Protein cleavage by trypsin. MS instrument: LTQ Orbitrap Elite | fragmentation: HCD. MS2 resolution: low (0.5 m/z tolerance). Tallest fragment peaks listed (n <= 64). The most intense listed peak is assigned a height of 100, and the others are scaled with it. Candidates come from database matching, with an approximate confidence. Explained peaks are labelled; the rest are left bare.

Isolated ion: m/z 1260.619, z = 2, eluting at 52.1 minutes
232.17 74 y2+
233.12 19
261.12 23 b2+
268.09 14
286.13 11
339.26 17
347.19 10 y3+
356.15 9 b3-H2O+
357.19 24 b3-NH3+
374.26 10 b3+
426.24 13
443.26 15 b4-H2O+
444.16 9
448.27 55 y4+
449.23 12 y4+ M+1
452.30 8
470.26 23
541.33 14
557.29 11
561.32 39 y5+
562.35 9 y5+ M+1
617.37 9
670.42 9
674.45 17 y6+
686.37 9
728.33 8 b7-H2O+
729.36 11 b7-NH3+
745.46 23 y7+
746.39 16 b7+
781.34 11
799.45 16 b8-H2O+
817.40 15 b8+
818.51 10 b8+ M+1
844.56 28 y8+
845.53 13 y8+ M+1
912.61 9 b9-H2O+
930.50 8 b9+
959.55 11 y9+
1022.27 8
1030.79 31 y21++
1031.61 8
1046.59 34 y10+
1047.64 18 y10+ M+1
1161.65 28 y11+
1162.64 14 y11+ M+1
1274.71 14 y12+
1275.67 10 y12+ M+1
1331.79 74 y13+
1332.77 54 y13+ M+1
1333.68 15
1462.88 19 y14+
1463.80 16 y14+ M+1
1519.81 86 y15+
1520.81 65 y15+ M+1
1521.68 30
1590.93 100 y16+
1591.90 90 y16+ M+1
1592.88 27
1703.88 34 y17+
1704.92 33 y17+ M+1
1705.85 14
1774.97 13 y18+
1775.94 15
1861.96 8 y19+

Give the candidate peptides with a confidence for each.
EMLSPTSAIAGMGLDSDVALITDGR [99%]

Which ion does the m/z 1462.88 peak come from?
The signal at m/z 1462.88 is annotated y14+: the last 14 residues (MGLDSDVALITDGR), charge 1+.

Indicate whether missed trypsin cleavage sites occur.
Zero.